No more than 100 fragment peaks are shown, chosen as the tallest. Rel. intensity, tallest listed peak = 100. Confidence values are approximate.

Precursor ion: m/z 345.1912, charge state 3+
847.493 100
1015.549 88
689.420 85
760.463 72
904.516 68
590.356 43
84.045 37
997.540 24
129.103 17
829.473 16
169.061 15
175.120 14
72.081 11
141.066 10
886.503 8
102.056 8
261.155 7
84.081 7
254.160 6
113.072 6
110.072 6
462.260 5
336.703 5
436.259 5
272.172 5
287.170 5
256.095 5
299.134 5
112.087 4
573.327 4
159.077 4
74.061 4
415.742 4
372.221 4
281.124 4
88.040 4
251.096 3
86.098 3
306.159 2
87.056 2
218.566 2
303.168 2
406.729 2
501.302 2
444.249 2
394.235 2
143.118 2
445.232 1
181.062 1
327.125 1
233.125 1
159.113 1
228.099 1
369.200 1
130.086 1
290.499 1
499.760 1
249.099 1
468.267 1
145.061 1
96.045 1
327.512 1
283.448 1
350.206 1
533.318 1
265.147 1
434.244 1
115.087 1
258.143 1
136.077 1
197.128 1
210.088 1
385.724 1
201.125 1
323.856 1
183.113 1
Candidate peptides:
  EGSAVKRMR, very strong, 99%
Molecular formula: C41H76N16O13S
Precursor mass error: +1.9 ppm
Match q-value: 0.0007
Organism: Homo sapiens
Neutral mass: 1032.552 Da
Fragment assignments: [(72.081, "imm(V)"), (84.045, "imm(E-H2O)"), (84.081, "imm(K-NH3)"), (102.056, "a1"), (112.087, "imm(R-NH3)"), (145.061, "internal GS"), (159.077, "a2"), (169.061, "b2-H2O"), (175.120, "y1"), (254.160, "y6+++"), (256.095, "b3-H2O"), (258.143, "internal SAV"), (287.170, "y4-NH3++"), (306.159, "y2"), (336.703, "y5-NH3++"), (372.221, "y6-NH3++"), (444.249, "y8-NH3++"), (445.232, "y3-NH3"), (462.260, "y3"), (573.327, "y4-NH3"), (590.356, "y4"), (689.420, "y5"), (760.463, "y6"), (847.493, "y7"), (886.503, "y8-H2O"), (904.516, "y8")]

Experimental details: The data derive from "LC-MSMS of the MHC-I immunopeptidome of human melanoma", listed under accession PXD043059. Source species: Homo sapiens. Experimental condition: extract: MHC class I immunoprecipitated peptides. No protease was used to prepare these peptides. Acquired on orbitrap.